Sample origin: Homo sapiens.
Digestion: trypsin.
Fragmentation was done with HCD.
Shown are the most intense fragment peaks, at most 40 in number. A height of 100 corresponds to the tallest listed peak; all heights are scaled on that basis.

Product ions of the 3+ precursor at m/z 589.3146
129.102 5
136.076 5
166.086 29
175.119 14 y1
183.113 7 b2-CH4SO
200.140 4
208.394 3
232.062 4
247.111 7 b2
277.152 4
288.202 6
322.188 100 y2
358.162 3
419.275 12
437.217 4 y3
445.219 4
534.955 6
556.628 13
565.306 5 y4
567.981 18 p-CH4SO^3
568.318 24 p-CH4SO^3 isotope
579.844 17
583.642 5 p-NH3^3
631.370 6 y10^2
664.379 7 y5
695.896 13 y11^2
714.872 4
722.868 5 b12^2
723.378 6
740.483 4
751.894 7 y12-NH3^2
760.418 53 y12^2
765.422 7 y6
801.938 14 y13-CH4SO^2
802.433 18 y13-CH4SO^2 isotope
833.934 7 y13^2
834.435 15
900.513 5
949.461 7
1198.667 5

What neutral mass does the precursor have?
1764.922 Da, found by subtracting 1.00728 from the m/z and multiplying the difference by 3.

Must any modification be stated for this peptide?
Yep: oxidation on M2.

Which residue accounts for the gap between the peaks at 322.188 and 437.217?
The gap is 115.029, which matches aspartate (D), residue mass 115.027.

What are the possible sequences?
{"VM(ox)EEIRNLTVKDFR": "secure, 99%"}

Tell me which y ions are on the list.
y1, y2, y3, y4, y5, y6, y10, y11, y12 and y13.

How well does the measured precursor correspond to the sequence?
Calculation gives m/z 589.3137, hence an error of +1.5 ppm.